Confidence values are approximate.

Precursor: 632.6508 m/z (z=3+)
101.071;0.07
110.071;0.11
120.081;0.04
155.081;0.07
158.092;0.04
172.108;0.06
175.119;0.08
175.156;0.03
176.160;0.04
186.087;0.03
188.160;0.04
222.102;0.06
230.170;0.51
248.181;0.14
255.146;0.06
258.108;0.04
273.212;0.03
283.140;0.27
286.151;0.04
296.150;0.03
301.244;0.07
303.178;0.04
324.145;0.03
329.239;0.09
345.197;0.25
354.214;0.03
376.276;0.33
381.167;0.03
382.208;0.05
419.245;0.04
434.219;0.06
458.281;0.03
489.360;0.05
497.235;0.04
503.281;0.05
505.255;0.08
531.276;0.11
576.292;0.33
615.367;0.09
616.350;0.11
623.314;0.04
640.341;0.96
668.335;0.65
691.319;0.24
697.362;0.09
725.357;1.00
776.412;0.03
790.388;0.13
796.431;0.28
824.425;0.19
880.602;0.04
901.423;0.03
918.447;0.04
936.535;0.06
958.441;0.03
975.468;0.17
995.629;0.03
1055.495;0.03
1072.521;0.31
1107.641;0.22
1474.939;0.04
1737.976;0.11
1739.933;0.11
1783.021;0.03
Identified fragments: 101.07 Imm-Q; 110.07 Imm-H; 155.08 internal PG; 158.09 y1-NH3; 175.12 y1; 186.09 internal GQ; 230.17 tag ion; 258.11 internal DAA; 283.14 internal PGQ; 286.15 y3-NH3; 296.15 internal WH-CO; 303.18 y3; 324.15 internal WH; 345.20 b1; 381.17 internal WHG; 382.21 internal VPGQ; 434.22 y4; 497.24 internal PGQVD; 503.28 a2; 505.26 y5; 531.28 b2; 576.29 y6; 640.34 a3; 668.34 b3; 691.32 y7; 697.36 a4; 725.36 b4; 790.39 y8; 796.43 a5; 824.43 b5; 901.42 y9-NH3; 918.45 y9; 958.44 y10-NH3; 975.47 y10; 1055.50 y11-NH3; 1072.52 y11
Putative peptide: (+229.16)-DWHGVPGQVDAAMAGR
Match confidence: 0.99
Alternative assignments: n/a
Formula: C79[13C]4H127N24[15N]O24S
Monoisotopic mass: 1894.9311 Da
Mass error: -0.3 ppm
Intensity explained: 76%
Cleavages seen: 14 of 15
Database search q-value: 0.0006
Protein match: Vitronectin (VTN, P04004)
Observed mass: 1894.931 Da
Order taken from the database: A14-G15

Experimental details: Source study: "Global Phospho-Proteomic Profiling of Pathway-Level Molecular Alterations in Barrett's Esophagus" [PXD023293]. Sample species: Homo sapiens. Digested with trypsin. MS/MS acquired on Q Exactive HF-X. Note that fragments of known charge are reported as if singly charged.